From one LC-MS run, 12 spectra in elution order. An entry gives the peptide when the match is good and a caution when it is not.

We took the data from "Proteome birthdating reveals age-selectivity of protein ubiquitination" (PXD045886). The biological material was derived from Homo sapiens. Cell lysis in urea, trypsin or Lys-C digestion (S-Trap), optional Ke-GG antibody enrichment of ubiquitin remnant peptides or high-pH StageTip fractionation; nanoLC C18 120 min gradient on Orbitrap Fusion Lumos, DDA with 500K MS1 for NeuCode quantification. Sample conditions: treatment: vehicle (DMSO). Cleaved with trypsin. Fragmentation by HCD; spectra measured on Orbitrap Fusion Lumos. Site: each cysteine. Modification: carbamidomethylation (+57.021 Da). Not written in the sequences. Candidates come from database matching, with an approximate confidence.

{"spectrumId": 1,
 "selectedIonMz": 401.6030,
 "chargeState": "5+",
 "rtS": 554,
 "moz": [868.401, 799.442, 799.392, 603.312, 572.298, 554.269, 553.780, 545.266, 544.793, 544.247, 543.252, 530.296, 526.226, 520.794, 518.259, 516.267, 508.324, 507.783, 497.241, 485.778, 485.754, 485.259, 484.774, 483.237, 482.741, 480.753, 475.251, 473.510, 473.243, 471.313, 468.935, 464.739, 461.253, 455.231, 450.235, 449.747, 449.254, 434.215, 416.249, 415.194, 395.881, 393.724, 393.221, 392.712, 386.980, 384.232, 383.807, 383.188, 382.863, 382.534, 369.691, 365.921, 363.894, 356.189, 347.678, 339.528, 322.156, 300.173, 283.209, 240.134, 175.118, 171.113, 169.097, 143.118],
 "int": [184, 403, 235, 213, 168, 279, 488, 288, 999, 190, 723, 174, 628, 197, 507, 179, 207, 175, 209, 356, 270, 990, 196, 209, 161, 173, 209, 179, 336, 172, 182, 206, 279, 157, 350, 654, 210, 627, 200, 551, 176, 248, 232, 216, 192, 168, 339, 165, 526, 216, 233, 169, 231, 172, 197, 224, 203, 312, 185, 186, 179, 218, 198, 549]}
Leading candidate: unassigned

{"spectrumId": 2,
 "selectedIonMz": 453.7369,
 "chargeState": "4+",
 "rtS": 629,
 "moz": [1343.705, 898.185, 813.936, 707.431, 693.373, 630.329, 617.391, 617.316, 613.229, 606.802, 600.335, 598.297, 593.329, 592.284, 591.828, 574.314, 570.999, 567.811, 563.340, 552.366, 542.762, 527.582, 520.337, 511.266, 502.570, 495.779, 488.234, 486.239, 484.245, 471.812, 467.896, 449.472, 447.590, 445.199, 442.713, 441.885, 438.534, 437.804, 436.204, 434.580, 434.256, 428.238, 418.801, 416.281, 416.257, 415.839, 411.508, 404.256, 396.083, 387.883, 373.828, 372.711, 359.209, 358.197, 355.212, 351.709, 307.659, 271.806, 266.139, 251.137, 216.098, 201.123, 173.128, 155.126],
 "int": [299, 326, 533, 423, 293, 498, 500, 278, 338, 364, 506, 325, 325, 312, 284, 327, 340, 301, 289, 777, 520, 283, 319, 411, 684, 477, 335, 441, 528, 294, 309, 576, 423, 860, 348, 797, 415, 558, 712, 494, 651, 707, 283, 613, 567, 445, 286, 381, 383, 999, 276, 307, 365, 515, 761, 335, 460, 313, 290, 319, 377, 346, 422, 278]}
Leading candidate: unassigned

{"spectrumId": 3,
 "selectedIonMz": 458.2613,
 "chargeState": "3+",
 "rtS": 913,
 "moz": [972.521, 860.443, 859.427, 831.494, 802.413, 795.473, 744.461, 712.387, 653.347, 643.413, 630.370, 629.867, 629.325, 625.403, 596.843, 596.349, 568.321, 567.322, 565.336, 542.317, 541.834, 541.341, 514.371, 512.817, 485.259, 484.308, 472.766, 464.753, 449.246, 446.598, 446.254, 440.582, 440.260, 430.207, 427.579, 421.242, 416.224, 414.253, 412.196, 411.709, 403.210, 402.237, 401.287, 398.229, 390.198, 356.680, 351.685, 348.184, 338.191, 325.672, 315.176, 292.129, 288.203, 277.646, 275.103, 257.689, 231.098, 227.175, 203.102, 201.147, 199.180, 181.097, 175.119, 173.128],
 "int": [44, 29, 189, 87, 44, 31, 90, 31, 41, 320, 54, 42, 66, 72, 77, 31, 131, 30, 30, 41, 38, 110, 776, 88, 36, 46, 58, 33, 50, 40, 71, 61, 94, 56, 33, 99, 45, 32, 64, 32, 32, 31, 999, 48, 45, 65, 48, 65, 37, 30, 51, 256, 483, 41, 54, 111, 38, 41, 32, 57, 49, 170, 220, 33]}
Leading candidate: unassigned

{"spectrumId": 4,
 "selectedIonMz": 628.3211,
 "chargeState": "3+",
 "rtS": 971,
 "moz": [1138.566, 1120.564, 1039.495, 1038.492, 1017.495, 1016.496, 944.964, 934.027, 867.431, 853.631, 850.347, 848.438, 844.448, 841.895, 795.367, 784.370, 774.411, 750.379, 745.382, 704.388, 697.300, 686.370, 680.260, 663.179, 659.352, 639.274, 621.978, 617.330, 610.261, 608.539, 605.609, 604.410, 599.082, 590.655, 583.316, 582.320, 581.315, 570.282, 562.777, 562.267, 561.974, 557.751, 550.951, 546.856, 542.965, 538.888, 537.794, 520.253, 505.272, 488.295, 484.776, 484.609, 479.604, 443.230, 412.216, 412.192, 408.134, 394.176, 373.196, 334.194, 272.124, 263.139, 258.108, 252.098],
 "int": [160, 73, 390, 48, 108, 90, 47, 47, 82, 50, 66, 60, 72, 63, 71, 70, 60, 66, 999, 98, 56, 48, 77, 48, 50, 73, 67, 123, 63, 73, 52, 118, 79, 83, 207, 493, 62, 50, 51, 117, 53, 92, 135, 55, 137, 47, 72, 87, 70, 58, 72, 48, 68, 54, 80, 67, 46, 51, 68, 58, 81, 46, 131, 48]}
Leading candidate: no confident match

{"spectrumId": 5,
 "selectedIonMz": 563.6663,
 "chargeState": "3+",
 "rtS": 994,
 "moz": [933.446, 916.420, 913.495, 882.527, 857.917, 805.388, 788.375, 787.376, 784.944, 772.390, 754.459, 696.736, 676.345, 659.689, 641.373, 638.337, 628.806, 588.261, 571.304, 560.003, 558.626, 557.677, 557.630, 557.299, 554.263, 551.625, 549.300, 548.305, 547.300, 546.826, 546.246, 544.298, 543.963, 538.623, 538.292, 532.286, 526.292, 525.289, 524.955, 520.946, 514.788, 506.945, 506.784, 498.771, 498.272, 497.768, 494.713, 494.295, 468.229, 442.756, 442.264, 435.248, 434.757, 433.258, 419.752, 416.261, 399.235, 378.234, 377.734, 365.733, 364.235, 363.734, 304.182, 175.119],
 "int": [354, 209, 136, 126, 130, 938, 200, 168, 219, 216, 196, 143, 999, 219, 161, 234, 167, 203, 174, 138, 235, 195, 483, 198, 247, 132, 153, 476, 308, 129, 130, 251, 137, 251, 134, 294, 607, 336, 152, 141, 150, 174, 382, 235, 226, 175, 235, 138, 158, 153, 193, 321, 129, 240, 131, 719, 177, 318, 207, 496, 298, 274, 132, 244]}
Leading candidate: unknown

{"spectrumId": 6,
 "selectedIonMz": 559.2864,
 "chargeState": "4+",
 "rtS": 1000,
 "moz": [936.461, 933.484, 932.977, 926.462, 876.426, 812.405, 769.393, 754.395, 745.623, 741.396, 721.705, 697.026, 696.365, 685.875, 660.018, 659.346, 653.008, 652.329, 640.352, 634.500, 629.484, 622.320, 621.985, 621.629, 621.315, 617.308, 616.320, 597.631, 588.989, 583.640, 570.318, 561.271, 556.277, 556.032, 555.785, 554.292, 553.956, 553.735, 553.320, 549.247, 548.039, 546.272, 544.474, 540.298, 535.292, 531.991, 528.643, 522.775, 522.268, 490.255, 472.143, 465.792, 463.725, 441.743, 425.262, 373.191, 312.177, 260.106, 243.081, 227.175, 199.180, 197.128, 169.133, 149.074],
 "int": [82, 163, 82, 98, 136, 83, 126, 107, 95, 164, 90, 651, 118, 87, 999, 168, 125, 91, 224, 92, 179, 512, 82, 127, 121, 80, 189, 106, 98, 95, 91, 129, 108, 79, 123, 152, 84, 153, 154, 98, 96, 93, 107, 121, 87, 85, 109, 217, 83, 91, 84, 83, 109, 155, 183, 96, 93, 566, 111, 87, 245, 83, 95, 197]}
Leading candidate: MQILEDHNK[+114.0429]QLESQLHR picked at isotope +1
Match probability: 99%
PTMs: a diglycine remnant of ubiquitin on K9; Theoretical neutral mass: 2232.1069 Da; Cleavages seen: 8 of 16; Residues whose order the peaks leave open: M1-Q2, L4-Q10, H16-R17
Annotation: y2 (312.177), y3 (425.262), y4 (553.320), y5 (640.352), y6 (769.393), y7^2 (441.743), b2 (260.106), b3 (373.191), b2-NH3 (243.081)

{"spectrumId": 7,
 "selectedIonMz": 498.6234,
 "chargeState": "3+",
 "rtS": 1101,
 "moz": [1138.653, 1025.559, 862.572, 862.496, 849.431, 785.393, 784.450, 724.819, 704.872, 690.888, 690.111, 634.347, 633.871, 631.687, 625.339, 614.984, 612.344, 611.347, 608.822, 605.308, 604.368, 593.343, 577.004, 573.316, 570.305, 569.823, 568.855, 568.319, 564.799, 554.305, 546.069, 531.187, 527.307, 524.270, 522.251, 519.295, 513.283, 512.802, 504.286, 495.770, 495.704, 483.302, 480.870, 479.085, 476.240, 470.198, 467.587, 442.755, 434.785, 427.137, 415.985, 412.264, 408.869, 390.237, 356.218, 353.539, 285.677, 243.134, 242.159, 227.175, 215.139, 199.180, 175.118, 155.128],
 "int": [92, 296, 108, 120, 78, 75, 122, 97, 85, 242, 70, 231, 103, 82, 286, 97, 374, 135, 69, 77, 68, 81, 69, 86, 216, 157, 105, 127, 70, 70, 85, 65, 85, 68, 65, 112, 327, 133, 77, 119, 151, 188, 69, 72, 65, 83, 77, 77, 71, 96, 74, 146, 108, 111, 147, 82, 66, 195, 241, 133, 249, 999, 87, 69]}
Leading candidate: unidentified

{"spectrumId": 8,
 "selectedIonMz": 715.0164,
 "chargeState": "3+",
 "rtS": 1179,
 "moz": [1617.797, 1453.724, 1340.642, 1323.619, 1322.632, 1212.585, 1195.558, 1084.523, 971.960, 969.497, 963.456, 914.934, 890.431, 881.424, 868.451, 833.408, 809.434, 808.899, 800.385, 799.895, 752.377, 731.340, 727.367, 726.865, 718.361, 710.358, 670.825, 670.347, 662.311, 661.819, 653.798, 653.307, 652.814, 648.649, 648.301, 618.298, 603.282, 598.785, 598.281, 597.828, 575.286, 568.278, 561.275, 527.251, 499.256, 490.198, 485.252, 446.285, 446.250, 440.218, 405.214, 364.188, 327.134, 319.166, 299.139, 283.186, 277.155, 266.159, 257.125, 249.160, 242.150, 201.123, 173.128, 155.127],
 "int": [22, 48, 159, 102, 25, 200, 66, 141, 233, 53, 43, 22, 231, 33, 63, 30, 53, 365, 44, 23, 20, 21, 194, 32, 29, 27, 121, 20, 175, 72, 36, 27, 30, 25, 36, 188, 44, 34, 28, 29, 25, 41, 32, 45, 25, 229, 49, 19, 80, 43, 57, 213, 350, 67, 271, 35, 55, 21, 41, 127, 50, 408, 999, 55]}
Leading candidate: not identified

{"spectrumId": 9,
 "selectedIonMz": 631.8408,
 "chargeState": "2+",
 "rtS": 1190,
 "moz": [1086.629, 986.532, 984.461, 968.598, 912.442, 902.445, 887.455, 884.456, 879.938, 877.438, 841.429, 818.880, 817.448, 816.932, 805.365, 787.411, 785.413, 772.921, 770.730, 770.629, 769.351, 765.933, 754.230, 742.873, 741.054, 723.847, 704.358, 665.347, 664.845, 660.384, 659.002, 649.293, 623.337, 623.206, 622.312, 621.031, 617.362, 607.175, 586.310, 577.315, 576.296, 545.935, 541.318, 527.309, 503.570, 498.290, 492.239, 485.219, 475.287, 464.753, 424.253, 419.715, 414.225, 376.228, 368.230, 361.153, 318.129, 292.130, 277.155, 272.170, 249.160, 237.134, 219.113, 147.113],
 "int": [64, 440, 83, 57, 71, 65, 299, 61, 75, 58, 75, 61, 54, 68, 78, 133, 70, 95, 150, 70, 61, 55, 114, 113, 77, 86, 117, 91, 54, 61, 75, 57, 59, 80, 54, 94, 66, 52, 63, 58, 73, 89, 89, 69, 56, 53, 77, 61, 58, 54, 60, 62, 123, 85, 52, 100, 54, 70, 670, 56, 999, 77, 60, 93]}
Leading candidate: YIVTCVIMQK[+8.0142]
Match probability: 50%
Annotation: y3 (414.225), y4 (527.309), y7 (887.455), y8 (986.532), b2 (277.155), a2 (249.160), internal VTC (361.153)

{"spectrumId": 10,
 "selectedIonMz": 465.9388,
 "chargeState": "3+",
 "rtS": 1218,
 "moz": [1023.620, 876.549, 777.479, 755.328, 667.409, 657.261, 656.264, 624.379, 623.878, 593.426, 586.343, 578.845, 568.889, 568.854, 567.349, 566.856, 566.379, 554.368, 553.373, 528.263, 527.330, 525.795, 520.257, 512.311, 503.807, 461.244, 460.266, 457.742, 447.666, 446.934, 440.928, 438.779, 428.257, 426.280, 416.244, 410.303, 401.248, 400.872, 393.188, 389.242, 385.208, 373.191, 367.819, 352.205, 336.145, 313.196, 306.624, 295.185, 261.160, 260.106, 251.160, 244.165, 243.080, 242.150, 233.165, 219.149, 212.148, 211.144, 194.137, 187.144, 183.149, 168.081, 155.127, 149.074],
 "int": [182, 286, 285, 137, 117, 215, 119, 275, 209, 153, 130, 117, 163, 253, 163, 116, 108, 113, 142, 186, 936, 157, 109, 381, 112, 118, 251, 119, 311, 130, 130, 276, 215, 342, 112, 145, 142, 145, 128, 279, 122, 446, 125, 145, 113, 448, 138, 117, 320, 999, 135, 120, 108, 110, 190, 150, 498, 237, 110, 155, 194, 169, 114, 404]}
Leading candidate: GGMQIFVK[+8.0142]TLTGK[+8.0142]
Match probability: 75%
Annotation: y1 (155.127), y2 (212.148), y3 (313.196), y4 (426.280), y5 (527.330), y12^3 (446.934), y2-H2O (194.137), y3-H2O (295.185), y10-H2O^2 (566.856), y10-NH3^2 (567.349), prec-NH3^3 (460.266), internal MQI (373.191), internal MQIF (520.257)

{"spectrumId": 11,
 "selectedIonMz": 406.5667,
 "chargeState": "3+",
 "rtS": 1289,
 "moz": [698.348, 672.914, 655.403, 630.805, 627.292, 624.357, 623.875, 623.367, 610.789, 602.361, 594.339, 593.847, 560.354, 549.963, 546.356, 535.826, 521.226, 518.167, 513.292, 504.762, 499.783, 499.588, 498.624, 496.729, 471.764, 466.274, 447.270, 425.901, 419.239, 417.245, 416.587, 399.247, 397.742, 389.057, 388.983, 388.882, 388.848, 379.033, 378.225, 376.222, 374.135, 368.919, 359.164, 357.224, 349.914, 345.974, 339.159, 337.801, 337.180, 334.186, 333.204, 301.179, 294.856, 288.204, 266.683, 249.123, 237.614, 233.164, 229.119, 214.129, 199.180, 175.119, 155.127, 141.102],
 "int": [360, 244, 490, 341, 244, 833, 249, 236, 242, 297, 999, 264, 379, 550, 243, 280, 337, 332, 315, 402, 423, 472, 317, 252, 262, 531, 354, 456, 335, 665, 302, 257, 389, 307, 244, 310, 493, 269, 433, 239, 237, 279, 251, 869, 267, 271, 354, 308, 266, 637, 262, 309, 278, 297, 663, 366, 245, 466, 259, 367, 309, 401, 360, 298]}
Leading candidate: not identified

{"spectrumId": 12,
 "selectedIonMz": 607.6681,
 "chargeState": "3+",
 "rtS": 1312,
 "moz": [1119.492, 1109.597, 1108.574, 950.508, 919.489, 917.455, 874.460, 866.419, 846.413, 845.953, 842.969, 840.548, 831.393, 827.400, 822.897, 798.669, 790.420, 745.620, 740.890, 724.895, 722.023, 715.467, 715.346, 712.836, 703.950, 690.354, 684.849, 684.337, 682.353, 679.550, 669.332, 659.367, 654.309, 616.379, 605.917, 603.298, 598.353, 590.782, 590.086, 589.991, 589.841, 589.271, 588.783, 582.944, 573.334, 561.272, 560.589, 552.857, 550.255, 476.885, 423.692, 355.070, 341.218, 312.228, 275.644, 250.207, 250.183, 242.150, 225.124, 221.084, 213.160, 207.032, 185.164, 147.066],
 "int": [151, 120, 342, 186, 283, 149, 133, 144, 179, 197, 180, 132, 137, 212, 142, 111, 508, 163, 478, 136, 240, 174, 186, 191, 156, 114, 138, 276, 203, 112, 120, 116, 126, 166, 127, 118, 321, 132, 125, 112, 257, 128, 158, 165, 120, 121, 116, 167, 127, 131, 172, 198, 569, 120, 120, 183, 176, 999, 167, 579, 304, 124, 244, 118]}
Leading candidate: LQVIVCSATLHSFDVK[+4.0251]
Match probability: 55%
Annotation: y2 (250.207), y8 (950.508), y10 (1108.574), y12^2 (684.337), y13^2 (740.890), y14^2 (790.420), b2 (242.150), b3 (341.218), y15-NH3^2 (845.953), b2-NH3 (225.124), b15-NH3^2 (827.400), internal VIV (312.228)